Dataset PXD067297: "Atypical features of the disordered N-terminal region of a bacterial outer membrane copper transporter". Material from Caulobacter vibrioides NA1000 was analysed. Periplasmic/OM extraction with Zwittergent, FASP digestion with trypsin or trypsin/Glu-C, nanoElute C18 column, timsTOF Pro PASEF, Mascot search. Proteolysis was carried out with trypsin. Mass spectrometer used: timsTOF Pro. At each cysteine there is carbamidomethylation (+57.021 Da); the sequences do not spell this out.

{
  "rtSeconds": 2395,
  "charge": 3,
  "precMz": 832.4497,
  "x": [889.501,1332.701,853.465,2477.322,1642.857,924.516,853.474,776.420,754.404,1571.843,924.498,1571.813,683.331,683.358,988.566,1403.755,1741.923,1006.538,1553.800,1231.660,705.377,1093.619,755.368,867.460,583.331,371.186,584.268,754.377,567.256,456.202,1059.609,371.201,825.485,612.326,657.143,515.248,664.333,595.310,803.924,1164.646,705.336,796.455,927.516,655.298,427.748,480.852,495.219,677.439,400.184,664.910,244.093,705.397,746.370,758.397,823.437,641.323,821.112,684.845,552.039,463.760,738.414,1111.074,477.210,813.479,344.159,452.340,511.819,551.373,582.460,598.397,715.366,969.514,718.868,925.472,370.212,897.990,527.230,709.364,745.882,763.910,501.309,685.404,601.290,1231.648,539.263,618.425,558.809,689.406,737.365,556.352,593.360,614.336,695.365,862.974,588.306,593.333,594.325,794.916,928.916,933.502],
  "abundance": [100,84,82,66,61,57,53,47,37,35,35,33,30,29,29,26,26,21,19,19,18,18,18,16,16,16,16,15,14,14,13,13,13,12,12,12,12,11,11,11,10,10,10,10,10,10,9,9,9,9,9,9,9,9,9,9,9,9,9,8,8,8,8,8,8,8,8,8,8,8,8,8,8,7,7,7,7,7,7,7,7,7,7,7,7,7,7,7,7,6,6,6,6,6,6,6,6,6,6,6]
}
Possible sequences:
1. LEQLQAAVAPAATN[Deamidated]GAVLATGETLGK: 0.98
Elemental formula: C108H183N29O38 | Share of listed intensity explained: 45% | Cleavages seen: 15 of 25 | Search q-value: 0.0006 | Source protein: Stalk-specific protein X (stpX, A0A0H3C927) | Neutral mass: 2494.327 Da
Explained peaks: 889.50 y9+ | 1332.70 y14+ | 1642.86 y18+ | 924.52 b9+ | 853.47 b8+ | 776.42 y8+ | 754.40 b7+ | 1571.81 y17+ | 988.57 y10+ | 1403.76 y15+ | 1741.92 y19+ | 1006.54 y22++ | 1553.80 y17-H2O+ | 705.38 y7+ | 371.19 b3+ | 1059.61 y11+ | 825.49 a8+ | 612.33 b5+ | 595.31 b5-NH3+ | 244.09 int N[Deamidated]GA | 758.40 y8-H2O+ | 897.99 y20-H2O++ | 1231.65 y13+ | 558.81 y12++ | 862.97 y19-NH3++ | 594.33 b5-H2O+ | 933.50 y21-H2O++